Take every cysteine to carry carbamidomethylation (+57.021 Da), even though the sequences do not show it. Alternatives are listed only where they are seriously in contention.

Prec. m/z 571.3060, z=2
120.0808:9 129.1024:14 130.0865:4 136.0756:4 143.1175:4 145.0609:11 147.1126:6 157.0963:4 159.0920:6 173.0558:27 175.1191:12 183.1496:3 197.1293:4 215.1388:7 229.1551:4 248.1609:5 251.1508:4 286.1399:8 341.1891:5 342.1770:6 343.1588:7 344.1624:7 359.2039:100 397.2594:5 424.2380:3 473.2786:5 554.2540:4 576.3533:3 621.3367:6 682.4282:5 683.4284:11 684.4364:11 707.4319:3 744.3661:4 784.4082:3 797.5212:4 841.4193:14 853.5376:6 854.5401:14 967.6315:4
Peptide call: [+43.0058]-ILQHMVETK [0.40]
Observed mass: 1140.597 Da
Annotated peaks: 147.1126 y1 | 248.1609 y2 | 744.3661 y6 | 157.0963 b1 | 130.0865 y1-NH3 | 129.1024 a1

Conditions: Species: Sporothrix sp. Proteins were digested with trypsin. Acquisition details: instrument Orbitrap Exploris 480, fragmentation HCD.